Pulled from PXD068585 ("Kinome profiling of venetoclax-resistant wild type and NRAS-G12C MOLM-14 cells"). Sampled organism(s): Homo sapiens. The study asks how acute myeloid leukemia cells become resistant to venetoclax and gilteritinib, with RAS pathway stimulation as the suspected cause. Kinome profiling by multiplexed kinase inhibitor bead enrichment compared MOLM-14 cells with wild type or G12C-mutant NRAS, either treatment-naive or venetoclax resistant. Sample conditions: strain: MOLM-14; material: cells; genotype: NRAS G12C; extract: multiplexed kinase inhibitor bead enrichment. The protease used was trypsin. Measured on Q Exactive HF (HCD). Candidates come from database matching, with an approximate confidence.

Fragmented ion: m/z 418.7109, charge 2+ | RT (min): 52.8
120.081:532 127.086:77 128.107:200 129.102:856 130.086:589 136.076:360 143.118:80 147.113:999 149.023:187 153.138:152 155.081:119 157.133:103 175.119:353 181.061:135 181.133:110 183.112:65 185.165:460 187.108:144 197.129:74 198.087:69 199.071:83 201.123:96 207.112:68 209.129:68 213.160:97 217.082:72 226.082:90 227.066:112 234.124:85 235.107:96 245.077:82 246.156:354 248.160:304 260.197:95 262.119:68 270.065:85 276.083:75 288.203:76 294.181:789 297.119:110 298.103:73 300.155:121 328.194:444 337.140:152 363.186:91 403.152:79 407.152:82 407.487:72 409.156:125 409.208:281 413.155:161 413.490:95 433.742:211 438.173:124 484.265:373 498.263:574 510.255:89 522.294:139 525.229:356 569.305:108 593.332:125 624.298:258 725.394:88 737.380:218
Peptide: QDALDFK
Conf.: 0.99
Alternative assignments: none found
Modified residues: none | Monoisotopic mass: 835.4076 Da | Precursor error: -0.4 ppm | Intensity explained: 40% | Bond coverage: 5 of 6 | Protein match: Cyclin-dependent kinase 12 (CDK12, Q9NYV4) | Residues: 797-803 | Measured neutral mass: 835.407 Da
Explained peaks:
ion	m/z
immonium F	120.081
y1-H2O+	129.102
y1-NH3+	130.086
y1+	147.113
b2-H2O+	226.082
b2-NH3+	227.066
y2+	294.181
b3-H2O+	297.119
b3-NH3+	298.103
DAL internal	300.155
y3+	409.208
y4+	522.294
b5-H2O+	525.229
y5+	593.332